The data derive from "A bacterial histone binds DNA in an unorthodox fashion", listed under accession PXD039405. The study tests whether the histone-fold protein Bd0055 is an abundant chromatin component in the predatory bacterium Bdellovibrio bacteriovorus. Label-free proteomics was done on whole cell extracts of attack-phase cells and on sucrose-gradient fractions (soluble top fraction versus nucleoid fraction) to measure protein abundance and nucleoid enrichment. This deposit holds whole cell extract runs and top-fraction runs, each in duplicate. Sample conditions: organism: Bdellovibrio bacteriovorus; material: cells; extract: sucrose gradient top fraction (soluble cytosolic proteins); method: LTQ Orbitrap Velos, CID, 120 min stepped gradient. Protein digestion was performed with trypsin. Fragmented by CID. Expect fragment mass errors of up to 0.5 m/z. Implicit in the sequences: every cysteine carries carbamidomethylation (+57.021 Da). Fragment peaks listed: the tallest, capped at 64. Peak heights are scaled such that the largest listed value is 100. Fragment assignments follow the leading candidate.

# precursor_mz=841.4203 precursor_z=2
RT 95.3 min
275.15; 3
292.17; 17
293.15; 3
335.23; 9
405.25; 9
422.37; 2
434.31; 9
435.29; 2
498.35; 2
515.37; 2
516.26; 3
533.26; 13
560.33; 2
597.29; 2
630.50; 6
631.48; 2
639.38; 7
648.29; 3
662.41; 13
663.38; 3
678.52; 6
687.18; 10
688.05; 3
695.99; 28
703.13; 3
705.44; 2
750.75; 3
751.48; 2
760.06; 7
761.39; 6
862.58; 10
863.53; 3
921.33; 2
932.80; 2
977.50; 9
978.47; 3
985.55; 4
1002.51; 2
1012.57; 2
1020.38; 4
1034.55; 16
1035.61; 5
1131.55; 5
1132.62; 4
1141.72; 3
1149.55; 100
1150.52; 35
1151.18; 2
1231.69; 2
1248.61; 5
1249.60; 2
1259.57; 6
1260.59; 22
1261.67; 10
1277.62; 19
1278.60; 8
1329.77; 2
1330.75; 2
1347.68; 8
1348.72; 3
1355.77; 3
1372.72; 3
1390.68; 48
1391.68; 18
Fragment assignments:
mz,ion
335.23,y3 +TSK
434.31,y4 +V
662.41,y6 +EV
761.39,y7 +V
862.58,y8 +T
977.50,y9 +D
1034.55,y10 +G
1149.55,y11 +N(+0.98)
1277.62,y12 +Q
639.38,y12++
1390.68,y13 +L
695.99,y13++
760.06,y14++ +Q
292.17,b2 +YQ
405.25,b3 +L
648.29,b5 +QN(+0.98)
705.44,b6 +G
921.33,b8 +DT
1020.38,b9 +V
1248.61,b11 +EV
1347.68,b12 +V
1259.57,y12-H2O
1260.59,y12-NH3
1372.72,y13-H2O
275.15,b2-NH3
516.26,b4-NH3
1002.51,b9-H2O
1231.69,b11-NH3
1329.77,b12-H2O
533.26,b4 or y5
435.29,y4 isotope
663.38,y6 isotope
863.53,y8 isotope
978.47,y9 isotope
1035.61,y10 isotope
1150.52,y11 isotope
1249.60,b11 isotope
1261.67,y12-NH3 isotope
1278.60,y12 isotope
1348.72,b12 isotope
1391.68,y13 isotope
Top candidate: YQLQN(+0.98)GDTVEVVTSK, probability 98%
Modifications: deamidation on N5; Chemical formula: C72H116N18O28; Calculated mass: 1680.8206 Da; Precursor error: +3.2 ppm; Matched intensity: 87%; Cleavages seen: 11 of 14; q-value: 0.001; Protein match: GTP pyrophosphokinase (B9G79_11015, A0A1Z3N9D2); Residues: 449-463; Species: Bdellovibrio bacteriovorus; Neutral mass: 1680.826 Da; Order taken from the database: E10-V11, T13-K15